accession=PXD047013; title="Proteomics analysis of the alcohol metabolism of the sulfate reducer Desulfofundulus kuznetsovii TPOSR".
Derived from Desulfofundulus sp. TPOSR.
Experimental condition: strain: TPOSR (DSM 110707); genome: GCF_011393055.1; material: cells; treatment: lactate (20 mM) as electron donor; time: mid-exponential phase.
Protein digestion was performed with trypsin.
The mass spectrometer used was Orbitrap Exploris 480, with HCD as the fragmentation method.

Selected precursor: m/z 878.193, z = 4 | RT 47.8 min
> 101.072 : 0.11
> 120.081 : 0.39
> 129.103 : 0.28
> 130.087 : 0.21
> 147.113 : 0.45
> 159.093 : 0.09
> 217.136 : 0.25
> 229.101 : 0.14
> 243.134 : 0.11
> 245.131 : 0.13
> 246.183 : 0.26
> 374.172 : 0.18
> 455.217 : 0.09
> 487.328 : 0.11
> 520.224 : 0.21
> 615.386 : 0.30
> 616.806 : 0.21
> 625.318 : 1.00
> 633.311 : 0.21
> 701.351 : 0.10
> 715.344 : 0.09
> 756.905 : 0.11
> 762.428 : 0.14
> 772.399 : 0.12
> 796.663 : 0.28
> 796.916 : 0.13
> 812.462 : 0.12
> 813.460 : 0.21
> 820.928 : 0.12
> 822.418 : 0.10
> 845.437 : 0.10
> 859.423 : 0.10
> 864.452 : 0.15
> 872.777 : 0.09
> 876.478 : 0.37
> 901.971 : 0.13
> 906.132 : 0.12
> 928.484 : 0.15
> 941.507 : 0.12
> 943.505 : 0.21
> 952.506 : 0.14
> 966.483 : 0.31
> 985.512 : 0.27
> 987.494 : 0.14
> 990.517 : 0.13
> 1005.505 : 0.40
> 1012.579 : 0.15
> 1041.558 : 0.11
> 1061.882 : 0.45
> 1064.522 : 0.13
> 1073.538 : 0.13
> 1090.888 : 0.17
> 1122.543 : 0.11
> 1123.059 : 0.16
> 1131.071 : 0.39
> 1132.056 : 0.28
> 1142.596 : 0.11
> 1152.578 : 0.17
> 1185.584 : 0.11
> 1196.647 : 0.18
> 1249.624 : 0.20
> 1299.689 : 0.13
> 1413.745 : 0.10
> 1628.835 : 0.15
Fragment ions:
147.113 → y1
246.183 → y2
487.328 → y4
615.386 → y6
762.428 → y7
876.478 → y8
1005.505 → y9
1152.578 → y10
1249.624 → y11
625.318 → y11²⁺
520.224 → b5
633.311 → b6
845.437 → b16²⁺
901.971 → b17²⁺
966.483 → b18²⁺
1073.538 → b20²⁺
1131.071 → b21²⁺
129.103 → y1-H2O
130.087 → y1-NH3
812.462 → y8-CH4SO
859.423 → y8-NH3
941.507 → y9-CH4SO
987.494 → y9-H2O
616.806 → y11-NH3²⁺
772.399 → b15-NH3²⁺
1122.543 → b21-NH3²⁺
217.136 → internal PF-CO
229.101 → internal PM
243.134 → internal EI
245.131 → internal PF
374.172 → internal PFE
101.072 → imm. Q
120.081 → imm. F
Leading candidate: FGSPMITNDGVTIAREIELTDPFENM[+15.9949]GAQLVK
Conf.: 90%
Molecular formula: C153H245N39O51S2
Monoisotopic mass: 3508.7218 Da
Observed mass: 3508.743 Da